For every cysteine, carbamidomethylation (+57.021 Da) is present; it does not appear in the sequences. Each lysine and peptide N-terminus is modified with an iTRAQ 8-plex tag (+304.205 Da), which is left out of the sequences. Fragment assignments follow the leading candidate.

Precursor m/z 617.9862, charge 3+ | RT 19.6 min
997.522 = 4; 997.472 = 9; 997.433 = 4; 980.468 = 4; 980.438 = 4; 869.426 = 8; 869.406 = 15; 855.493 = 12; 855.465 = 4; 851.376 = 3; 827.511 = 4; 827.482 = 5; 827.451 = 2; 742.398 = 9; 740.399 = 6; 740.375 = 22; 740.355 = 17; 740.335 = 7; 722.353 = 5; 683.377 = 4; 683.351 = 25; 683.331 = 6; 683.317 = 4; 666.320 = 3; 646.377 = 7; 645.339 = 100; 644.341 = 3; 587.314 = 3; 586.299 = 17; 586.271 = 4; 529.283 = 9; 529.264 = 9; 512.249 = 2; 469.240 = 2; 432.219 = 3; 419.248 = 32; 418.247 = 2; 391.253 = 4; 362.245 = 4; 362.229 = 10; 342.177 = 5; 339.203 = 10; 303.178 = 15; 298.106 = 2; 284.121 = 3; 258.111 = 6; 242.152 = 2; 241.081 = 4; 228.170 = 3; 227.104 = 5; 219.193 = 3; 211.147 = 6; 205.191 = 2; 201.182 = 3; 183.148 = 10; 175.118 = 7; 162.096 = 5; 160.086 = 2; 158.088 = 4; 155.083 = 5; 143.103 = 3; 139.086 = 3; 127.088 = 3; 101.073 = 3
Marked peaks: 175.118: y_1 +R | 303.178: y_3 +GA | 432.219: y_4 +E | 529.264: y_5 +P | 586.299: y_6 +G | 683.351: y_7 +P | 342.177: y_7++ | 740.375: y_8 +G | 869.406: y_9 +E | 997.472: y_10 +Q | 362.229: b_1 +G | 419.248: b_2 +G | 645.339: b_4 +PE | 742.398: b_5 +P | 855.493: b_6 +L | 512.249: y_5-NH3 | 666.320: y_7-NH3 | 722.353: y_8-H2O | 980.438: y_10-NH3 | 391.253: a_2 | 155.083: int GP | 227.104: int PE | 242.152: int LQ | 284.121: int GPE | 339.203: int PLQ
Interpretation: GGPEPLQEGPGPEGAR 0.99
Monoisotopic mass: 1850.9429 Da
Error: -3.3 ppm
Bond coverage: 13 of 15
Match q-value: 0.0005
From protein: Coronin (LOC101093982, A0ABI7WHQ9)
Residues: 666-681
Observed mass: 1850.937 Da
Order taken from the database: P3-E4, G14-A15

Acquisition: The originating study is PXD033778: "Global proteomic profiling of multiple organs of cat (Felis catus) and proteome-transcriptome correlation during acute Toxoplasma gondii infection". Biological source: Felis catus. Sample conditions: time: 7 days post-infection. Digest: trypsin. The peptides were measured on TripleTOF 5600.